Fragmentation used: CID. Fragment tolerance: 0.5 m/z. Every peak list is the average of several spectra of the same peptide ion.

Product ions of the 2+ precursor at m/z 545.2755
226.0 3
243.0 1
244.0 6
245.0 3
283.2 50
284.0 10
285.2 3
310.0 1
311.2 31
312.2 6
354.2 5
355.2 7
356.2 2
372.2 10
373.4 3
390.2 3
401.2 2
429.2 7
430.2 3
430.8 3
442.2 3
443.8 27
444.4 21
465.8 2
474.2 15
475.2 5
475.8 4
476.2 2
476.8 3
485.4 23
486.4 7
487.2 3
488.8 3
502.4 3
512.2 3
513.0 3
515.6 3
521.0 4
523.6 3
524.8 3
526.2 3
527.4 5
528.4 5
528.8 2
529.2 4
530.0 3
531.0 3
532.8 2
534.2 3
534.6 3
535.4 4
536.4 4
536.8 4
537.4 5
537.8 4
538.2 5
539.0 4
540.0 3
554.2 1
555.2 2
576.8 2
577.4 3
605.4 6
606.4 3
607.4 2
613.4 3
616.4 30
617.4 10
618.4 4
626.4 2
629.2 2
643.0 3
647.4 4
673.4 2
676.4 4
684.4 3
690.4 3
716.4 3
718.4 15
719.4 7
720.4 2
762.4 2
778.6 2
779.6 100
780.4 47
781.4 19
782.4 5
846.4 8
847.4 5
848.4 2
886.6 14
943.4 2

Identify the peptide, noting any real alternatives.
FYYMIQPK
Match probability: 99%
Alternative assignments: none in contention

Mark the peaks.
* 283.2 = a2
* 311.2 = b2
* 355.2 = y3-17
* 356.2 = y3-17 M+1
* 372.2 = y3
* 373.4 = y3 M+1
* 474.2 = b3
* 475.2 = b3 M+1
* 485.4 = y4
* 486.4 = y4 M+1
* 616.4 = y5
* 617.4 = y5 M+1
* 718.4 = b5
* 719.4 = b5 M+1
* 762.4 = y6-17
* 779.6 = y6
* 780.4 = y6 M+1
* 846.4 = b6
* 847.4 = b6 M+1
* 943.4 = b7

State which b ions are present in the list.
b2, b3, b5, b6 and b7.